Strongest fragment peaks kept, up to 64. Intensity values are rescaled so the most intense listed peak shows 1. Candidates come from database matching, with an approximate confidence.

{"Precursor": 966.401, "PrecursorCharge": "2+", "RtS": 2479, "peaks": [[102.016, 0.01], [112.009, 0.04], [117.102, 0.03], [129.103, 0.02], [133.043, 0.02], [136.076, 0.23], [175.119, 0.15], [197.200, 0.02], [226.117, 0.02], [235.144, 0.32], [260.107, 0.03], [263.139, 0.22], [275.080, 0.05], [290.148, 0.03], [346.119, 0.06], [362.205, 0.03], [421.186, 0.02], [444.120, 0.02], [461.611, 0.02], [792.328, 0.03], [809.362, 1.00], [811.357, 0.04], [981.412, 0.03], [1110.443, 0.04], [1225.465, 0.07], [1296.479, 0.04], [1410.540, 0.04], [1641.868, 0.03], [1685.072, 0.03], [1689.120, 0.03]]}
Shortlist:
1. YVVC[+57.0215]NADEGDPGAYMDR (firm, 99%)
Chemical formula: C80H118N22O30S2; Calculated monoisotopic mass: 1930.7826 Da; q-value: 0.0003; Order not shown by the fragments: Y1-V2, N5-A6, G9-D10, P11-Y14
Labelled peaks:
175.119: y1 +R
290.148: y2 +D
421.186: y3 +M
809.362: y7
981.412: y9 +GD
1110.443: y10 +E
1225.465: y11 +D
1410.540: y13 +NA
263.139: b2 +YV
362.205: b3 +V
792.328: y7-NH3
235.144: a2
226.117: int. PGA
260.107: int. VC[+57.0215]
275.080: int. C[+57.0215]N
346.119: int. C[+57.0215]NA
133.043: immonium C(cam)
136.076: immonium Y

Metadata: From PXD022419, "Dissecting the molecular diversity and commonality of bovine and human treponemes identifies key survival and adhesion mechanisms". The sample: organism: Treponema pedis; material: cell pellet. Peptides were generated by digestion with trypsin. Mass spectrometer: Q Exactive.